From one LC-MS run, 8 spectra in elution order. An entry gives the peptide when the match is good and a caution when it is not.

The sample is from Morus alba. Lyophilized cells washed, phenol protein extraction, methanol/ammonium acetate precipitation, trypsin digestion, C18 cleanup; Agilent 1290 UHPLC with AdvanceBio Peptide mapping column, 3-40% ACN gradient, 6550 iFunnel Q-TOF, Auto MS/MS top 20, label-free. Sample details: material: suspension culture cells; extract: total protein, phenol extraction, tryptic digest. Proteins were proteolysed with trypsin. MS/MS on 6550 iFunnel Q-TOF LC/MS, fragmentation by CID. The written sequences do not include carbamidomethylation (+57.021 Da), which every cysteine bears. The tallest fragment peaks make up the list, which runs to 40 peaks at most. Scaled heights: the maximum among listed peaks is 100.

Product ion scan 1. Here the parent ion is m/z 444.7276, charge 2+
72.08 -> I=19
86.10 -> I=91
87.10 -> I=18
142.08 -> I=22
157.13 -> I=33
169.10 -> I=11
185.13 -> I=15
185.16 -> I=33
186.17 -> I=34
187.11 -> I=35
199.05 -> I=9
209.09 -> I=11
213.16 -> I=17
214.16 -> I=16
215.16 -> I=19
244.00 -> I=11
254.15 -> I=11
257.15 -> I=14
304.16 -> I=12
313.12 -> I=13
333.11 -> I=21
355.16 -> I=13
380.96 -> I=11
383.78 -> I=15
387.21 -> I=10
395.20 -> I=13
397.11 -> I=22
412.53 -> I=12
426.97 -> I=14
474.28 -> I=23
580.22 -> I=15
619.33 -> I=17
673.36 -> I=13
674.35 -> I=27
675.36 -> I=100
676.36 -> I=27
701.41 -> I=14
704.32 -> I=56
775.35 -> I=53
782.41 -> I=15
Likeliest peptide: IADDVAER (highly likely)
Chemical formula: C36H61N11O15
Labelled peaks:
72.08 → imm(V)
86.10 → imm(L/I)
157.13 → a2
185.13 → b2
474.28 → y4
704.32 → y6
775.35 → y7

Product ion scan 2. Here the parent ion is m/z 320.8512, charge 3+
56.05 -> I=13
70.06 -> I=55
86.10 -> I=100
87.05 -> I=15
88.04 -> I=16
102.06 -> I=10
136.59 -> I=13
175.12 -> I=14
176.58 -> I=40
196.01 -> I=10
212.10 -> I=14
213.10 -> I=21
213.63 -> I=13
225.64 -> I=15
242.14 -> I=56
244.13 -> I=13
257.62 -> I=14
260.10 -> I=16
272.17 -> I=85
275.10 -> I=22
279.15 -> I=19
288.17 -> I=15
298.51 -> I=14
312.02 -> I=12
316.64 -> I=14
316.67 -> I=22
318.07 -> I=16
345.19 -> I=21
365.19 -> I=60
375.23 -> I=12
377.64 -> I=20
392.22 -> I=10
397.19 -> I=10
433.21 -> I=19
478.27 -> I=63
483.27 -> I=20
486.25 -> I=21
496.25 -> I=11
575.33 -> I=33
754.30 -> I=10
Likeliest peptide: NHLLPNPR (highly likely)
Chemical formula: C42H69N15O11
Labelled peaks:
70.06 → imm(P)
86.10 → imm(L/I)
175.12 → y1
212.10 → PN internal
242.14 → y4++
272.17 → y2
345.19 → b6++
365.19 → b3
478.27 → b4
483.27 → y4
575.33 → b5

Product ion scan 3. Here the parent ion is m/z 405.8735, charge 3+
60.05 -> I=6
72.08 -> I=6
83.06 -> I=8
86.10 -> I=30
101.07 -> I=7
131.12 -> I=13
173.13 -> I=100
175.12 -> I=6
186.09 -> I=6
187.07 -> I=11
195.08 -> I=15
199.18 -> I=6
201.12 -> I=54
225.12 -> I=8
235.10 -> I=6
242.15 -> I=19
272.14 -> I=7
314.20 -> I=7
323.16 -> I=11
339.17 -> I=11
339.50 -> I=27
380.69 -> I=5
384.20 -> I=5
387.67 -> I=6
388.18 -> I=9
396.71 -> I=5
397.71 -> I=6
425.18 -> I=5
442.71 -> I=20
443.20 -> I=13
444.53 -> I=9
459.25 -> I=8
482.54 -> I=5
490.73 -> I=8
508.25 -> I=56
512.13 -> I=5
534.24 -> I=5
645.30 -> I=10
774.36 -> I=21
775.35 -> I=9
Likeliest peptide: SLLQEGEFHR (almost certain)
Chemical formula: C53H82N16O17
Labelled peaks:
60.05 → a1
86.10 → imm(L/I)
101.07 → imm(Q)
173.13 → a2
175.12 → y1
201.12 → b2
242.15 → LQ internal
323.16 → y5++
339.17 → y8+++
442.71 → y7-H2O++
443.20 → y7-NH3++
459.25 → y3
508.25 → y8++
645.30 → y5
774.36 → y6

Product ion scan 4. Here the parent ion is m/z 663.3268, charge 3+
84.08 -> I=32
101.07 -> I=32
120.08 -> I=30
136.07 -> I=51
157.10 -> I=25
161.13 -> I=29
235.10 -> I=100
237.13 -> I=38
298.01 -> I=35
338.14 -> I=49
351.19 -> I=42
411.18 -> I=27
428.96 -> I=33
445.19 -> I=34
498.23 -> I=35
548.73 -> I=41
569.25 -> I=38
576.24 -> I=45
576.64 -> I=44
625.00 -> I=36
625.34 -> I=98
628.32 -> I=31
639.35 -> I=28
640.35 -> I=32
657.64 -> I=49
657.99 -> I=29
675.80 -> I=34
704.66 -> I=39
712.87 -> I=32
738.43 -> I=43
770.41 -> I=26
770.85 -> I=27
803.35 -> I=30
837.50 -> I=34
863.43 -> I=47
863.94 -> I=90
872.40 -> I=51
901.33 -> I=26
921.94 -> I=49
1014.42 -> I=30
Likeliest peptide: DFGEDHEALHVVQQHVK (highly likely)
Chemical formula: C87H130N26O28
Labelled peaks:
84.08 → imm(K-NH3)
120.08 → imm(F)
235.10 → a2
576.24 → b10++
639.35 → y5
738.43 → y6
770.41 → y13++
837.50 → y7
863.43 → y15++
901.33 → b8
1014.42 → b9

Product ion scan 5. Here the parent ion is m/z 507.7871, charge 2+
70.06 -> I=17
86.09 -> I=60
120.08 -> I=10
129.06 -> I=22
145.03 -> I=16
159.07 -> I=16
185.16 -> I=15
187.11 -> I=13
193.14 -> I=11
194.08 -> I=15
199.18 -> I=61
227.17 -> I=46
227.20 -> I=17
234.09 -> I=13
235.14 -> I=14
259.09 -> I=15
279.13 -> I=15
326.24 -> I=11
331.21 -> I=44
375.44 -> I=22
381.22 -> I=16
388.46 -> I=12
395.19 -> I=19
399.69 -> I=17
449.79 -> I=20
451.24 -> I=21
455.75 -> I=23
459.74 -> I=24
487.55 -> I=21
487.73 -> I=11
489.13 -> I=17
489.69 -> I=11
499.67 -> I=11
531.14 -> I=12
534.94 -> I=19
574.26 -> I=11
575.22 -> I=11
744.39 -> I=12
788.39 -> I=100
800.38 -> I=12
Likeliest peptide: LIGGDLDGVR (more likely than not)
Labelled peaks:
86.09 → imm(L/I)
199.18 → a2
227.17 → b2
331.21 → y3
451.24 → y9++
788.39 → y8

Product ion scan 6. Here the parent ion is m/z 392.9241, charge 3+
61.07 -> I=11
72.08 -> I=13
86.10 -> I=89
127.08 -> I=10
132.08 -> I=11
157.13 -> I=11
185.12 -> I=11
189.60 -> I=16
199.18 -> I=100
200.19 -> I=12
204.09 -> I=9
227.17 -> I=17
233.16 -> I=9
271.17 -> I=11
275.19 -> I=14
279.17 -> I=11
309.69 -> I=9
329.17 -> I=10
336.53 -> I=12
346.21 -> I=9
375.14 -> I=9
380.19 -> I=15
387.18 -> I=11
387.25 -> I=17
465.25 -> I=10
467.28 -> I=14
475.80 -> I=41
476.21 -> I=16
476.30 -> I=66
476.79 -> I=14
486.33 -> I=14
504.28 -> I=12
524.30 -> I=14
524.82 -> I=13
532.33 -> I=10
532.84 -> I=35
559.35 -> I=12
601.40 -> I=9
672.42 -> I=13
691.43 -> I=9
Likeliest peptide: LLRPPNVVLR (about even)
Labelled peaks:
72.08 → imm(V)
86.10 → imm(L/I)
199.18 → a2
227.17 → b2
271.17 → y2-NH3
346.21 → b6++
387.25 → p-NH3+++
465.25 → RPPN internal
467.28 → y8-NH3++
475.80 → y8++
486.33 → y4
532.33 → y9++
691.43 → b6

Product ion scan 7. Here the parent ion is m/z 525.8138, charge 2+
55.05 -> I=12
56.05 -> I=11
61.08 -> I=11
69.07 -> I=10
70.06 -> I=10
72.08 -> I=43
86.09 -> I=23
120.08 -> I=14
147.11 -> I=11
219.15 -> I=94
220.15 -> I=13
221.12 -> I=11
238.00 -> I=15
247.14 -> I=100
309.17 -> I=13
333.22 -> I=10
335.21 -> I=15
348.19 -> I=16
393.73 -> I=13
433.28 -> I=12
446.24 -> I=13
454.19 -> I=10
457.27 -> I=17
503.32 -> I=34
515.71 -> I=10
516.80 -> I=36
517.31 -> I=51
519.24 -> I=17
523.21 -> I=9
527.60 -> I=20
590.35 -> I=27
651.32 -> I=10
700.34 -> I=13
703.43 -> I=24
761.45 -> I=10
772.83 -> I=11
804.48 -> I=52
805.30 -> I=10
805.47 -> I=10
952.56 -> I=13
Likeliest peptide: VFTLSGLSVK (almost certain)
Chemical formula: C49H83N11O14
Labelled peaks:
72.08 → imm(V)
120.08 → imm(F)
147.11 → y1
219.15 → a2
247.14 → b2
333.22 → y3
348.19 → b3
503.32 → y5
516.80 → p-H2O++
517.31 → p-NH3++
590.35 → y6
703.43 → y7
804.48 → y8

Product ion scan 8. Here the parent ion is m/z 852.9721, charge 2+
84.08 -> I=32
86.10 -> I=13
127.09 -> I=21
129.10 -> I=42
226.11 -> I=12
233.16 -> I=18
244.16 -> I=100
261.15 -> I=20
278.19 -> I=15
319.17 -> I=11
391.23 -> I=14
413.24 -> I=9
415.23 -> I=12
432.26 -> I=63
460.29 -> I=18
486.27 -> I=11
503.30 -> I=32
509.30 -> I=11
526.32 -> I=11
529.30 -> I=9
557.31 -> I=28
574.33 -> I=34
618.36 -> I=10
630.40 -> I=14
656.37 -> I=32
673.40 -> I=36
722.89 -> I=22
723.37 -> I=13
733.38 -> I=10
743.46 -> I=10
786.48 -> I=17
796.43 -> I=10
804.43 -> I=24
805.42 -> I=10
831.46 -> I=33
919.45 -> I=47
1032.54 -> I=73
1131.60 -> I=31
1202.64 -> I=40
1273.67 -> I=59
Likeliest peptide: CFVKNRNLIGISQR (highly likely)
Chemical formula: C73H125N25O20S
Labelled peaks:
84.08 → imm(K-NH3)
86.10 → imm(L/I)
486.27 → y4-NH3
503.30 → y4
656.37 → y6-NH3
673.40 → y6
786.48 → y7
805.42 → b6
919.45 → b7
1032.54 → b8
1202.64 → b10